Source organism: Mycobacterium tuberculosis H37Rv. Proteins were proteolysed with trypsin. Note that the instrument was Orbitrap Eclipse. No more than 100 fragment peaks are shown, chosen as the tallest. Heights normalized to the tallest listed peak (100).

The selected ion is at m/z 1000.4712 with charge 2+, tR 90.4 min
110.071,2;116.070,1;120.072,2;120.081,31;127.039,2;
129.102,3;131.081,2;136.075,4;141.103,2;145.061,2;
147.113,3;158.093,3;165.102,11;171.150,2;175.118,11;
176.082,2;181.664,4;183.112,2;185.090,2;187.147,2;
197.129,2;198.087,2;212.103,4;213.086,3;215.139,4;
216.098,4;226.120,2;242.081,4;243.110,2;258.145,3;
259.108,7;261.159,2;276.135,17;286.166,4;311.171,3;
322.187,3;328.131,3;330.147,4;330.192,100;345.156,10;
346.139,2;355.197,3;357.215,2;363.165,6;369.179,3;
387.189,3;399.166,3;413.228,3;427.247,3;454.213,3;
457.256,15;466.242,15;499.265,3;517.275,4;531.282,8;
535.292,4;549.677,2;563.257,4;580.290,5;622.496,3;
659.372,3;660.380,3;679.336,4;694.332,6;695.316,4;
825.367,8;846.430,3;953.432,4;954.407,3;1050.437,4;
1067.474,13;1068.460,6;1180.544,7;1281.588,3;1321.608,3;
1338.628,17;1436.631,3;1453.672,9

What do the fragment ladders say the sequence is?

Neutral mass 1998.928 Da (precursor m/z 1000.4712, 2+).

y ions, from the C-terminus, starting at water plus a proton (19.018):
y1 175.118: +156.100 = R
y2 322.187: +147.069 = F
y4 466.242: +144.055 = a gap consistent with G + S
y5 580.290: +114.048 = N
y6 694.332: +114.042 = N
y7 825.367: +131.035 = M
y8 953.432: +128.065 = Q
y9 1067.474: +114.042 = N
y10 1180.544: +113.070 = L/I
y11 1281.588: +101.044 = T
y12 1338.628: +57.040 = G
y13 1453.672: +115.044 = D
Whole peptide (MH+) minus the last y ion: 546.26 = unidentified residues

With a proton (1.007) as the starting point, the b ladder from the N-terminus reads:
b2 276.135: +275.128 = a gap consistent with F + Q, or K + M(+15.99)
b3 363.165: +87.030 = S

Across the two ladders, b 363.165 to the complement of y 1453.672: 184.11 = a gap consistent with A + L/I

The steps fix [275.128]S[184.11]DGTLNQMNN[144.055]FR, where a mass stands for residues that they leave open. Each L may be isoleucine.

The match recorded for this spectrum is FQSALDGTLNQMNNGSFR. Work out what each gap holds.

275.128: FQ, 275.127 by calculation
184.11: AL, 184.121 by calculation
144.055: GS, 144.053 by calculation
Whole peptide: calculated 1998.922 Da, measured 1998.928.

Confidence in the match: 99%
Peak assignments:
m/z 120.081: imm F
m/z 145.061: int. GS
m/z 158.093: y1-NH3
m/z 175.118: y1
m/z 197.129: int. TL-H2O
m/z 198.087: int. QS-H2O
m/z 215.139: int. TL
m/z 216.098: int. QS
m/z 243.110: int. NQ
m/z 259.108: b2-NH3
m/z 276.135: b2
m/z 322.187: y2
m/z 345.156: b3-H2O
m/z 346.139: b3-NH3
m/z 363.165: b3
m/z 387.189: int. SALD
m/z 466.242: y4
m/z 563.257: y5-NH3
m/z 580.290: y5
m/z 694.332: y6
m/z 825.367: y7
m/z 953.432: y8
m/z 1050.437: y9-NH3
m/z 1067.474: y9
m/z 1180.544: y10
m/z 1281.588: y11
m/z 1321.608: y12-NH3
m/z 1338.628: y12
m/z 1436.631: y13-NH3
m/z 1453.672: y13